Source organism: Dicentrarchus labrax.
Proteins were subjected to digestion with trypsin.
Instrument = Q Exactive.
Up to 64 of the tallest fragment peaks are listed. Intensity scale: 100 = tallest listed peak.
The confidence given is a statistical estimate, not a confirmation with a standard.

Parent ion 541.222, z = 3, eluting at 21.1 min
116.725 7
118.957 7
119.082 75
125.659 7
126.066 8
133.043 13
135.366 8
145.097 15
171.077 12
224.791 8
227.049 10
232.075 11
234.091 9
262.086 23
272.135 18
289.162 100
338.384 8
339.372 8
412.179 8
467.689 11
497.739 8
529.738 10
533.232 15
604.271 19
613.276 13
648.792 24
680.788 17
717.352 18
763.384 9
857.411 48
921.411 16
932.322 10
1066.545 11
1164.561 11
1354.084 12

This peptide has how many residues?
Residues: 14.

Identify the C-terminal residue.
Arginine, i.e. R.

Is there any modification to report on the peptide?
Yes. Present: carbamidomethylation on C2, carbamidomethylation on C4 and oxidation on M8.

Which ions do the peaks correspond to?
ion	m/z
y2	289.16
y4	533.23
y5	604.27
y6	717.35
y8	921.41
y9^2+	529.74
y12^2+	680.79
b2	262.09
y2-17	272.14
y8-64	857.41
y9-64^2+	497.74
y12-64^2+	648.79
a2	234.09
internal C[Carbamidomethyl]A	232.08
immonium C(cam)	133.04

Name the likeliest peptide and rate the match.
TC[Carbamidomethyl]AC[Carbamidomethyl]AHGM[Oxidation]LAEDNR [99%]

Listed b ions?
b2.

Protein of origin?
Low density lipoprotein receptor-related protein 1Ab (LOC127376798, A0A8C4EJQ8), residues 2178 to 2191.

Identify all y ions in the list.
y2, y4, y5, y6, y8, y9 and y12.

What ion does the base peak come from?
The peak at m/z 289.162 belongs to y2, i.e. the last 2 residues (NR), charge 1+.